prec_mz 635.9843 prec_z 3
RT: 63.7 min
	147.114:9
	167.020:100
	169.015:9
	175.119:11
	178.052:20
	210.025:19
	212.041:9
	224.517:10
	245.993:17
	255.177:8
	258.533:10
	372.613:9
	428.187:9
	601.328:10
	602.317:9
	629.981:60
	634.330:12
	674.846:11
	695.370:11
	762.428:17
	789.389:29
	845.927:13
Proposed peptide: QSLDNAEEEKKMLSQR
Confidence: probable
Mods: none
Explained intensity: 37%
Neutral mass: 1904.931 Da
Order not shown by the fragments: Q1-S2, D4-N5, A6-K10, M12-Q15
Peak annotations: y1 175.119 | p-H2O+++ 629.981 | y5 634.330 | y11++ 674.846 | y6 762.428 | y13++ 789.389 | y14++ 845.927

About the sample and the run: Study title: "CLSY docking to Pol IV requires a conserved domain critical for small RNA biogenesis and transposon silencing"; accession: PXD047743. The origin of the sample is Arabidopsis thaliana. Flower tissue immunoprecipitation, methanol/ammonium acetate precipitation, reduction, alkylation, trypsin digestion; Easy-nanoLC-1000 coupled to Q-Exactive Plus, data-dependent acquisition, 160 min gradient. Sample details: material: flowers, immunoprecipitated. Digestion protease: trypsin.